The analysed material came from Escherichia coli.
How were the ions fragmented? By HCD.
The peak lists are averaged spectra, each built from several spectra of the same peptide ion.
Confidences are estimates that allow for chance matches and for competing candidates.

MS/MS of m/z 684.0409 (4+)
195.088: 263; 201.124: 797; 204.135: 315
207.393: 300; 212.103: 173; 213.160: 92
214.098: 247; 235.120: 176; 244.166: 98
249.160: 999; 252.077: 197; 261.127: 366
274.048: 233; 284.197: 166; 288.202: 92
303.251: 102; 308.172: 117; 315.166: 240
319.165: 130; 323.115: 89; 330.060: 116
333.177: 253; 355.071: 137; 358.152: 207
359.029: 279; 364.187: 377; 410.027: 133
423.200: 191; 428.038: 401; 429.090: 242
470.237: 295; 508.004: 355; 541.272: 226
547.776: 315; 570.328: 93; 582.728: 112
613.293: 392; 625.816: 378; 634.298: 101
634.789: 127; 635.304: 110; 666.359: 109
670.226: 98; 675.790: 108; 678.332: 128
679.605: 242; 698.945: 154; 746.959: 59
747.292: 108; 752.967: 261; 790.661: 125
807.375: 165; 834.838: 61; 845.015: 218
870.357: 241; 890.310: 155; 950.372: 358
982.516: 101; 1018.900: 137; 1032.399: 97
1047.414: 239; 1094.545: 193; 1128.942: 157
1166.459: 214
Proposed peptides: {"SLYLYGHC[Carbamidomethyl]AEGDC[Carbamidomethyl]REDEHAHEGK": "99%"}
Modifications: carbamidomethylation on C8 and carbamidomethylation on C13 | Formula: C113H165N35O41S2 | Stretches of unproven order: S1-L2, E10-D16, G22-K23
Ions assigned: {"201.12": "b2", "204.14": "y2", "315.17": "y3-H2O", "333.18": "y3", "358.15": "int(YGH)", "364.19": "b3", "470.24": "y4", "541.27": "y5", "678.33": "y6", "679.61": "y17^3", "752.97": "y19^3", "790.66": "y20^3", "807.38": "y7", "834.84": "y14^2", "845.02": "y21^3", "870.36": "y15^2", "950.37": "y16^2", "1018.90": "y17^2", "1047.41": "y18^2", "1128.94": "y19^2"}